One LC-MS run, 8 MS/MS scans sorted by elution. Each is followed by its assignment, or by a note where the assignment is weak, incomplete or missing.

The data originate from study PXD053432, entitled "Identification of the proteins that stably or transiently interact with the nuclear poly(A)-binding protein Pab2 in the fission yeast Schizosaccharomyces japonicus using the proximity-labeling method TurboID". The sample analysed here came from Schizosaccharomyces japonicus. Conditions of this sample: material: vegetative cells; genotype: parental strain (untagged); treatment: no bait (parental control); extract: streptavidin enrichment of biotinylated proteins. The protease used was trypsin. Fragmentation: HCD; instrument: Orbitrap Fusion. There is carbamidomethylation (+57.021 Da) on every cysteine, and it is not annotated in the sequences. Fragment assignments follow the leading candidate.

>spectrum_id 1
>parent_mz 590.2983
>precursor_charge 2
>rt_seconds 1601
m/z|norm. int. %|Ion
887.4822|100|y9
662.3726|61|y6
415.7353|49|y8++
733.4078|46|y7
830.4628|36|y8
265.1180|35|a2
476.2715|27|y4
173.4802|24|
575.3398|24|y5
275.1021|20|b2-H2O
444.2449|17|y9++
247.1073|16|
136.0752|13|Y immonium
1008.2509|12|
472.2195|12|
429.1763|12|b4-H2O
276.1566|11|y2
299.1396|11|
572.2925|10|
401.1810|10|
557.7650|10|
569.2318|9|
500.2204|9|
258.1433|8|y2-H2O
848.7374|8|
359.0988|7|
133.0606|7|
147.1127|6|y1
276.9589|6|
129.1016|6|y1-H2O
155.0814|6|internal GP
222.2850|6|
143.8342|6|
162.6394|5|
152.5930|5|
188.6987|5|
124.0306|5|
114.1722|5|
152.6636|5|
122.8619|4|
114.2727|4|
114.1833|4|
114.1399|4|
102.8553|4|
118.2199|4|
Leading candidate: EYGPASVTVEK [near certain]
Calculated mass: 1178.5819 Da | Precursor neutral mass: 1178.582 Da

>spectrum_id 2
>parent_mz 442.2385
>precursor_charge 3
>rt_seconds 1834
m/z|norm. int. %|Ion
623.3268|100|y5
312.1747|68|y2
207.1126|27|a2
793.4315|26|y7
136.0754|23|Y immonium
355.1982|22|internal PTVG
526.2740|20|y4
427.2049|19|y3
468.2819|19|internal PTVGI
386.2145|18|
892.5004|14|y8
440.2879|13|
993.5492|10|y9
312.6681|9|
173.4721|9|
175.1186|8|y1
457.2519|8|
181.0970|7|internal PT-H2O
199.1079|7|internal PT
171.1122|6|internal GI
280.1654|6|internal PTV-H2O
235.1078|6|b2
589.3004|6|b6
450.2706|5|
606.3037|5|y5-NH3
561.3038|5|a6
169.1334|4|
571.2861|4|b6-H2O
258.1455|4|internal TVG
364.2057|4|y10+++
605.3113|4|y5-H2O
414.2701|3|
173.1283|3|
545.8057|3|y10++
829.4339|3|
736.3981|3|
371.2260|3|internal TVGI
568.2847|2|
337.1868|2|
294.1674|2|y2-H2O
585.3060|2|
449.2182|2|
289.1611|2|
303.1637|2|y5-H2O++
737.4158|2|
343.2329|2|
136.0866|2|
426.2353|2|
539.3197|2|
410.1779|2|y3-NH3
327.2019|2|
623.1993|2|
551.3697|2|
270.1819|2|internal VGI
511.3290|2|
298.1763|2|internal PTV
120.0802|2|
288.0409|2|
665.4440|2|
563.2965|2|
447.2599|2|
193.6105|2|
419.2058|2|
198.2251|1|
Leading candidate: YAPTVGIPVDHR [near certain]
Calculated mass: 1323.6935 Da | Precursor neutral mass: 1323.694 Da

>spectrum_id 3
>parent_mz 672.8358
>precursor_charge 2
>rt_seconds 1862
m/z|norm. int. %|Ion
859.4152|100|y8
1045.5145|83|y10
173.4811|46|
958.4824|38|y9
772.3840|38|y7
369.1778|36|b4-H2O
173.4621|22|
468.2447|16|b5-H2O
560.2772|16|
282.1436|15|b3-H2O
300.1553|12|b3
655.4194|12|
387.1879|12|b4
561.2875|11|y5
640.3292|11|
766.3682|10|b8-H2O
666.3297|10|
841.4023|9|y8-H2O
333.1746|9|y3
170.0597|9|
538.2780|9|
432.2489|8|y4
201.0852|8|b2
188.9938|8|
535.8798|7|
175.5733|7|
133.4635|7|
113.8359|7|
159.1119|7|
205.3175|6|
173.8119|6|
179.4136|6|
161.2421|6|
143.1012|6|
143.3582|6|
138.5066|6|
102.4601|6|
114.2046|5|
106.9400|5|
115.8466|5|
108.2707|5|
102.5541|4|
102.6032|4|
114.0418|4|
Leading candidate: [Acetyl]-ASVSVSPNEVGEK [near certain]
Calculated mass: 1343.6569 Da | Precursor neutral mass: 1343.657 Da

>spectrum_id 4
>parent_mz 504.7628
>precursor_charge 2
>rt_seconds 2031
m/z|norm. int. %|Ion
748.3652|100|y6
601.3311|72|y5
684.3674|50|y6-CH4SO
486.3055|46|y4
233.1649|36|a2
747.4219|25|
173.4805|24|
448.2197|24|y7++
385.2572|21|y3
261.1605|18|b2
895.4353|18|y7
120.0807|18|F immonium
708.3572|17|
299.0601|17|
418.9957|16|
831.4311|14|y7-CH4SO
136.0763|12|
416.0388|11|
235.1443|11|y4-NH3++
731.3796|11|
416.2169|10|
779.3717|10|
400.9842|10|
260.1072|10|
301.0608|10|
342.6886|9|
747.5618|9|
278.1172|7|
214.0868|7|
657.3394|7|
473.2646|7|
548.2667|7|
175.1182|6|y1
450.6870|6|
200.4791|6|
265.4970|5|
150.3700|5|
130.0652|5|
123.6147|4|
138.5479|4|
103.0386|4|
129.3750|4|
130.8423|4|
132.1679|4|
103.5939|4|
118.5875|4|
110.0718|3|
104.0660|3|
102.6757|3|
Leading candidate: LFM[Oxidation]DTPLR [near certain]
Calculated mass: 1007.5110 Da | Precursor neutral mass: 1007.511 Da

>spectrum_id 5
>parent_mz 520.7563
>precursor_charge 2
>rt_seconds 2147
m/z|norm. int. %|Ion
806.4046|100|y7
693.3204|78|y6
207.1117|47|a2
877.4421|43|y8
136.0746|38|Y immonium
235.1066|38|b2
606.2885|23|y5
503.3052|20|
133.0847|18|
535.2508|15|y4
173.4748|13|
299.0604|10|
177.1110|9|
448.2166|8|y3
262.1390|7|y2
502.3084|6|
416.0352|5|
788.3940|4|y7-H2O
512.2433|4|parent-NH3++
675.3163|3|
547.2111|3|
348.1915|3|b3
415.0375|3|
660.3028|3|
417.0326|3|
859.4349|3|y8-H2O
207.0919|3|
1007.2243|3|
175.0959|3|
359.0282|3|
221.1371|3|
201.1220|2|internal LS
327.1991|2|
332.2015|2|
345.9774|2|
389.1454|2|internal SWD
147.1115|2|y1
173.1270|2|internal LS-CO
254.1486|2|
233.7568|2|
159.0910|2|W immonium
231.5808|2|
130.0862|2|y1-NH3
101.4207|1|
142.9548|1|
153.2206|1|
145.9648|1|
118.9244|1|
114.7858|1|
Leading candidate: YALSASWDK [near certain]
Calculated mass: 1039.4975 Da | Precursor neutral mass: 1039.498 Da

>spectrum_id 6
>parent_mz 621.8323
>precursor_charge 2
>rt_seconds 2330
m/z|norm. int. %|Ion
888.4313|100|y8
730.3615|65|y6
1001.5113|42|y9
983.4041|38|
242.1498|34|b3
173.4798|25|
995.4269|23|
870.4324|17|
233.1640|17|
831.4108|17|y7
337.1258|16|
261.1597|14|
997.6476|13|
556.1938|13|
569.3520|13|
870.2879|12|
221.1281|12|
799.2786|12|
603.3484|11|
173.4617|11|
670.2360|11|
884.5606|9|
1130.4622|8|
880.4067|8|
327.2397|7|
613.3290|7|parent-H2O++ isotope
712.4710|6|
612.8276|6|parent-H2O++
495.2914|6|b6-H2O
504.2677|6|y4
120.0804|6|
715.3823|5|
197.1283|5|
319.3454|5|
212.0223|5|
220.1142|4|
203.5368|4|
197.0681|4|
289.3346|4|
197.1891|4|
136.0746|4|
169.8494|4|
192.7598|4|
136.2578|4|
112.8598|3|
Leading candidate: AGLLGTPEDLEK [very likely]
Calculated mass: 1241.6503 Da | Precursor neutral mass: 1241.650 Da

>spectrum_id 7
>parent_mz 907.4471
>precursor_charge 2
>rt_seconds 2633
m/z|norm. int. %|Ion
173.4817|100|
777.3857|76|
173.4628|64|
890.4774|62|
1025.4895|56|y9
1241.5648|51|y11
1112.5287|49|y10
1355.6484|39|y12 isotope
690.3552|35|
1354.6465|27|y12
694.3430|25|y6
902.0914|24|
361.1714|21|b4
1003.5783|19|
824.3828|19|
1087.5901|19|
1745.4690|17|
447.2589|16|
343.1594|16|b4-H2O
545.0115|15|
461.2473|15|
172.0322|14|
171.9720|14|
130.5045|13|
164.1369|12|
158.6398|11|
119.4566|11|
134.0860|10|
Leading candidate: TSTAVIESPFSPYTGEK [very likely]
Calculated mass: 1812.8782 Da | Precursor neutral mass: 1812.880 Da

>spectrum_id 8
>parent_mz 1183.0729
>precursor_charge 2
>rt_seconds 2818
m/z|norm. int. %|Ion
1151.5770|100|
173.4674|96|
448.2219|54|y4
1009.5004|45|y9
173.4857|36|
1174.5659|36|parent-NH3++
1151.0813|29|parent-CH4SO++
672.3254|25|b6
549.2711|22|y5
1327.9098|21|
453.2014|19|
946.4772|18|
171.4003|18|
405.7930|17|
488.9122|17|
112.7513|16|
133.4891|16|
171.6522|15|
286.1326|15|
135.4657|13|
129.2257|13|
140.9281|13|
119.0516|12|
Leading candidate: EETQALIDATHFPTYVTPM[Oxidation]GK [toss-up]
Precursor neutral mass: 2364.131 Da